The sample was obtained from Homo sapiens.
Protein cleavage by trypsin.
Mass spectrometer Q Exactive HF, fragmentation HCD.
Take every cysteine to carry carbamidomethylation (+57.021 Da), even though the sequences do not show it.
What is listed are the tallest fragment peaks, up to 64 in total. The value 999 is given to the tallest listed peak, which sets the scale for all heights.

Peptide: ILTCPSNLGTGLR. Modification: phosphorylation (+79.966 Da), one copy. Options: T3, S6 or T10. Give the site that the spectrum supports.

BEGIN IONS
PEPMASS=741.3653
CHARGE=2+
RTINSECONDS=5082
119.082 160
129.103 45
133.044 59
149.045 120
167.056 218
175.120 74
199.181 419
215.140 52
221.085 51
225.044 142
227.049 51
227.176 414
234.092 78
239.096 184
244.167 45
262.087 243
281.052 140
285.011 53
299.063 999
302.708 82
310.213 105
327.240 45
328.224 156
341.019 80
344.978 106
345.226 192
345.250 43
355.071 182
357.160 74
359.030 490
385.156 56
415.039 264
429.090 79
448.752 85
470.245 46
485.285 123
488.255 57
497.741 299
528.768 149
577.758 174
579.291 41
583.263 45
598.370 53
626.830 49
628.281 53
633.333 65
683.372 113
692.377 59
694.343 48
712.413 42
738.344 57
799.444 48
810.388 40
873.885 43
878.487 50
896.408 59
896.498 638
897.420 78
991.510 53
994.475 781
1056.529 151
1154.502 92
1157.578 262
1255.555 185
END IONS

The modification sits at T10, so the peptide is ILTCPSNLGT[+79.9663]GLR. The observation of y5 at 583.263 and y7 at 810.388 is consistent with T10 and inconsistent with S6. A fit to y9 2+ at 497.741, y10 2+ at 577.758 and y9 at 994.475 is obtained with T10 and not with T3.

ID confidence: confident, 99%
Peaks accounted for: y1 175.120, y3 345.226, y5 583.263, y7 810.388, y8 897.420, y9 994.475, y9 2+ 497.741, y10 1154.502, y10 2+ 577.758, y11 1255.555, y11 2+ 628.281, b2 227.176, b3 328.224, b4 488.255, y5-H3PO4 485.285, y6-H3PO4 598.370, y7-H3PO4 712.413, y8-H3PO4 799.444, y9-H3PO4 896.498, y9-H3PO4 2+ 448.752, y10-H3PO4 1056.529, y10-H3PO4 2+ 528.768, y11-H3PO4 1157.578, y11-H3PO4 2+ 579.291, b3-H2O 310.213, b4-H2O 470.245, a2 199.181, p-H3PO4 2+ 692.377, internal LT 215.140, internal TC-CO 234.092, internal TC 262.087, imm(C(cam)) 133.044